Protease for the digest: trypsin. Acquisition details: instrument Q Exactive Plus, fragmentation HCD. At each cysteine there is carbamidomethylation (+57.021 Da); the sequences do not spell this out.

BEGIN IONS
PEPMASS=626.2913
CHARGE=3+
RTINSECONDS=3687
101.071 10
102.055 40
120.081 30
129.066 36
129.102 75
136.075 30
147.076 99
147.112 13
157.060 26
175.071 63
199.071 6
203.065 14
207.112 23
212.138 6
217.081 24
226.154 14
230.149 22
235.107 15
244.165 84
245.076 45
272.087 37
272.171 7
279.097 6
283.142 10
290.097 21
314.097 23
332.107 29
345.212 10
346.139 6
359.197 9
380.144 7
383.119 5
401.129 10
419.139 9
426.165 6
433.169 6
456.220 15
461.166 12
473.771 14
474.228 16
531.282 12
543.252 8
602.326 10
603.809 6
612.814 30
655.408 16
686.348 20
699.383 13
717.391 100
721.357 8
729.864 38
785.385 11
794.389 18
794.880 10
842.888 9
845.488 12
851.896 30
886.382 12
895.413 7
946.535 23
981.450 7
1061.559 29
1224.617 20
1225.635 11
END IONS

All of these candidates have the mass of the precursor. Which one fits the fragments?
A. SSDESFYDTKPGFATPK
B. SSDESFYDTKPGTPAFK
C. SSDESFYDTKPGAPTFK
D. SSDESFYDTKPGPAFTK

The answer is A, SSDESFYDTKPGFATPK.

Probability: 0.99
Marked peaks:
* 102.055 = immonium E
* 120.081 = immonium F
* 129.102 = y1-H2O
* 136.075 = immonium Y
* 147.076 = a2
* 147.112 = y1
* 157.060 = b2-H2O
* 175.071 = b2
* 199.071 = internal ES-H2O
* 203.065 = internal SD
* 207.112 = internal SF-CO
* 212.138 = internal TK-H2O
* 217.081 = internal ES
* 226.154 = y2-H2O
* 230.149 = internal TK
* 235.107 = internal SF
* 244.165 = y2
* 245.076 = internal DE
* 272.087 = b3-H2O
* 279.097 = internal YD
* 290.097 = b3
* 314.097 = internal SDE-H2O
* 332.107 = internal SDE
* 345.212 = y3
* 359.197 = y7^2
* 380.144 = internal YDT
* 401.129 = b4-H2O
* 419.139 = b4
* 426.165 = internal FYD
* 473.771 = y9^2
* 531.282 = y10^2
* 602.326 = y6-H2O
* 603.809 = y11-H2O^2
* 612.814 = y11^2
* 686.348 = y12^2
* 699.383 = y7-H2O
* 717.391 = y7
* 721.357 = y13-NH3^2
* 729.864 = y13^2
* 785.385 = y14-H2O^2
* 794.389 = y14^2
* 842.888 = y15-H2O^2
* 845.488 = y8
* 851.896 = y15^2
* 895.413 = y16^2
* 946.535 = y9
* 1061.559 = y10
* 1224.617 = y11